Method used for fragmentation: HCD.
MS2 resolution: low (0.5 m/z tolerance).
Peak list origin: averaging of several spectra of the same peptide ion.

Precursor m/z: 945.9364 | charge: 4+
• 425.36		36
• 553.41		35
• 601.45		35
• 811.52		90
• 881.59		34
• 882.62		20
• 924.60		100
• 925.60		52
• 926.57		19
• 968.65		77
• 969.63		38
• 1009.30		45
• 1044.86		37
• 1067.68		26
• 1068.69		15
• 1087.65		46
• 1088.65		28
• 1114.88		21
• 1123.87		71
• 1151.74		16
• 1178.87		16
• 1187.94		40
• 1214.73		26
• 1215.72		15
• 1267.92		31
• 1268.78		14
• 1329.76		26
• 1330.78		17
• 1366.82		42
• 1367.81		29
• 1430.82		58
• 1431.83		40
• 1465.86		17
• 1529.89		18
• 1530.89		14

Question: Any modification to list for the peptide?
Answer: Yep: carbamidomethylation on C10, carbamidomethylation on C11 and oxidation on M25.

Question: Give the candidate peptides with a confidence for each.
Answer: IHFMAPNIYC[+57.0215]C[+57.0215]GAGTAADTEAVTDM[+15.9949]VSSQLQLHR (near certain)

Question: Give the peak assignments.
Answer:
mz,ion
425.36,y3
553.41,y4
811.52,b7
881.59,y7
882.62,y7 iso1
924.60,b8
925.60,b8 iso1
968.65,y8
969.63,y8 iso1
1009.30,y18++
1044.86,y19++
1067.68,y9
1068.69,y9 iso1
1087.65,b9
1088.65,b9 iso1
1114.88,y21-H2O++
1123.87,y21++
1178.87,y23-H2O++
1187.94,y23++
1214.73,y10
1215.72,y10 iso1
1267.92,y24++
1329.76,y11
1330.78,y11 iso1
1430.82,y12
1431.83,y12 iso1
1529.89,y13
1530.89,y13 iso1

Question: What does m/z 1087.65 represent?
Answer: Ion b9 is the peak at m/z 1087.65: the first 9 residues (IHFMAPNIY), charge 1+.

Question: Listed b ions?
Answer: b7, b8 and b9.

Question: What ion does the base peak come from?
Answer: It is b8 at m/z 924.60: the first 8 residues (IHFMAPNI), charge 1+.